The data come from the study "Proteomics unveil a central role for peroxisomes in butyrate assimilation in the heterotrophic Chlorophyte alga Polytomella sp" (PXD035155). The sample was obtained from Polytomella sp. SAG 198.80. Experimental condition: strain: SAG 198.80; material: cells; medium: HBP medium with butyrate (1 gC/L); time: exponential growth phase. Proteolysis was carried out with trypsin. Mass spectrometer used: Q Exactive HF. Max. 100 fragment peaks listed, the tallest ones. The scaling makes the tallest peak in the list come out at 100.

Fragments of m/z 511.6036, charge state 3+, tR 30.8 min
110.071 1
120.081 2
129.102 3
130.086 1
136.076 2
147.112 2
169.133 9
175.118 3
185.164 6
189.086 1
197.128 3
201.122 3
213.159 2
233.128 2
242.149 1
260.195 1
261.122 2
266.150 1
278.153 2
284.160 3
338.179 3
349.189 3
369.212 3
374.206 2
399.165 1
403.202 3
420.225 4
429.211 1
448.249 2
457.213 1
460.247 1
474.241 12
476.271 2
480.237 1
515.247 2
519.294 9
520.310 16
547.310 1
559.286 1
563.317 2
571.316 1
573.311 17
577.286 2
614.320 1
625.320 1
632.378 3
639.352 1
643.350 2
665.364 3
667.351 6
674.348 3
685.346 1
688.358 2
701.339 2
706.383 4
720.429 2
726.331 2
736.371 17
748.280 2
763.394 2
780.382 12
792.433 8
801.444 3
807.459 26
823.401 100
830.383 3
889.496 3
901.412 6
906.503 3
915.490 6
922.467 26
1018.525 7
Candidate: DTGLKGEEAIVAAMK
Conf.: very likely
Calculated mass: 1531.7916 Da
Protein: Cyclic nucleotide-binding domain-containing protein (PPAR00522_LOCUS985, A0A7S0YDM1)
Fragment annotation:
ion	m/z
y_1	147.112
y_2	278.153
y_3	349.189
y_4	420.225
y_5	519.294
y_6	632.378
y_10	1018.525
b_7	701.339
b_8	830.383
b_9	901.412
y_1-H2O	129.102
y_1-NH3	130.086
y_2-NH3	261.122
y_4-NH3	403.202
a_2	189.086